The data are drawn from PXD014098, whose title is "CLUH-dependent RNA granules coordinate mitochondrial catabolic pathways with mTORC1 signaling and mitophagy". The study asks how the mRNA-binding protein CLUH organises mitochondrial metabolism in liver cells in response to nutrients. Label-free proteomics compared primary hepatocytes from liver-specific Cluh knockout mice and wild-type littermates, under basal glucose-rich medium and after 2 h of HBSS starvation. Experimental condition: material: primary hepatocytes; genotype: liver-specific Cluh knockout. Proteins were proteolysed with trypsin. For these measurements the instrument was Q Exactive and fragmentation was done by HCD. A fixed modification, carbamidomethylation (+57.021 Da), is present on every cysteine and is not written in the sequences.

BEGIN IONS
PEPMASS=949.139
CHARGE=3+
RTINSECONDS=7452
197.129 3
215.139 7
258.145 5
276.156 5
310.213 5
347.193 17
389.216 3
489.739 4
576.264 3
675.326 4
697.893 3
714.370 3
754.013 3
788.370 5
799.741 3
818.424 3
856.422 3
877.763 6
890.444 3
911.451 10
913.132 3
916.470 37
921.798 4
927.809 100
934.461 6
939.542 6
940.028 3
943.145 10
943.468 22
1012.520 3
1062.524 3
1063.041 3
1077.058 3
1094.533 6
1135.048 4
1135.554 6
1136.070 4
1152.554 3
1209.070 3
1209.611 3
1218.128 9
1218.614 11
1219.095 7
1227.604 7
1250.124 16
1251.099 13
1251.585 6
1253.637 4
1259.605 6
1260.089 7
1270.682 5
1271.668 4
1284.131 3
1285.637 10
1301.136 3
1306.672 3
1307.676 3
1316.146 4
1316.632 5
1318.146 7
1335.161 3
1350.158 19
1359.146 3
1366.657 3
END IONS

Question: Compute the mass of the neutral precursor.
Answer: Take the m/z, subtract 1.00728, multiply what remains by 3, and you get 2844.395 Da.

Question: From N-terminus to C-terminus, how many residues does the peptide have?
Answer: It contains 24 residues.

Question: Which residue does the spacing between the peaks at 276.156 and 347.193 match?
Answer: They sit 71.037 apart, and that matches alanine (A) (residue mass 71.037).

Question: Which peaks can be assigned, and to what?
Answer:
m/z 197.13: b2-H2O
m/z 215.14: b2
m/z 258.15: y2-H2O
m/z 276.16: y2
m/z 310.21: b3-H2O
m/z 347.19: y3
m/z 489.74: y8 2+
m/z 576.26: y5
m/z 675.33: y6
m/z 788.37: y13 2+
m/z 877.76: y22 3+
m/z 927.81: prec-CH4SO 3+
m/z 934.46: b16 2+
m/z 943.15: prec-H2O 3+
m/z 943.47: prec-NH3 3+
m/z 1012.52: b17 2+
m/z 1077.06: b18-H2O 2+
m/z 1094.53: y18 2+
m/z 1135.55: b19 2+
m/z 1209.07: y20 2+
m/z 1227.60: y21-CH4SO 2+
m/z 1250.12: b21 2+
m/z 1251.10: y21-NH3 2+
m/z 1253.64: b11-NH3
m/z 1259.61: y21 2+
m/z 1270.68: b11
m/z 1285.64: b22 2+
m/z 1316.15: y22 2+
m/z 1350.16: b23 2+
m/z 1366.66: y23 2+

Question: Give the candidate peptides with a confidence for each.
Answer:
- ITITNDQNRLTPEEIERM(ox)VNDAEK - 0.99